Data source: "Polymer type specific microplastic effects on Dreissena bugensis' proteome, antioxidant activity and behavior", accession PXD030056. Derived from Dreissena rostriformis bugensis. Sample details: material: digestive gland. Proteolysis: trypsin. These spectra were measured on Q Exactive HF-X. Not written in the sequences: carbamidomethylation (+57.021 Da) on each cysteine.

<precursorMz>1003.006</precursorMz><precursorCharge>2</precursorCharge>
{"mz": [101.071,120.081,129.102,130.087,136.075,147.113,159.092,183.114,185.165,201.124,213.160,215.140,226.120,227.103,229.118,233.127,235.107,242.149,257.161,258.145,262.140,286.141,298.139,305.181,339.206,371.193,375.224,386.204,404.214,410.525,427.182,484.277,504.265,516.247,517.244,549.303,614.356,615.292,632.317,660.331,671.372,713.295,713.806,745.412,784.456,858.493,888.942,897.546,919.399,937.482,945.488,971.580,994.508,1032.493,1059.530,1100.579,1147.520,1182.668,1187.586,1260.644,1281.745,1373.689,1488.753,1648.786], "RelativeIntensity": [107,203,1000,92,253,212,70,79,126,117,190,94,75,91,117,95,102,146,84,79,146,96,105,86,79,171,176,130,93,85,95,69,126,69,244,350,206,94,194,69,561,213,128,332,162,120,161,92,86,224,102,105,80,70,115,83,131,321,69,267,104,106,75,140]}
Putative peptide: DIKCDICELIIQELDK [very high, 99%]
Formula: C85H145N21O30S2
Explained intensity: 46%
Precursor neutral mass: 2003.997 Da
Termini: one end was not made by the enzyme
Identified fragments: 147.113 y_1 +K | 262.140 y_2 +D | 375.224 y_3 +L | 504.265 y_4 +E | 632.317 y_5 +Q | 745.412 y_6 +I | 858.493 y_7 +I | 971.580 y_8 +L | 1260.644 y_10 +CE | 1488.753 y_12 +DI | 1648.786 y_13 +C | 888.942 y_14^2+ +K | 945.488 y_15^2+ +I | 229.118 b_2 +DI | 517.244 b_4 +KC | 1147.520 b_9 | 1373.689 b_11 +II | 129.102 y_1-18 | 130.087 y_1-17 | 615.292 y_5-17 | 339.206 b_3-18 | 201.124 a_2 | 371.193 internal-IQE | 484.277 internal-IIQE | 516.247 internal-ICEL | 101.071 Q immonium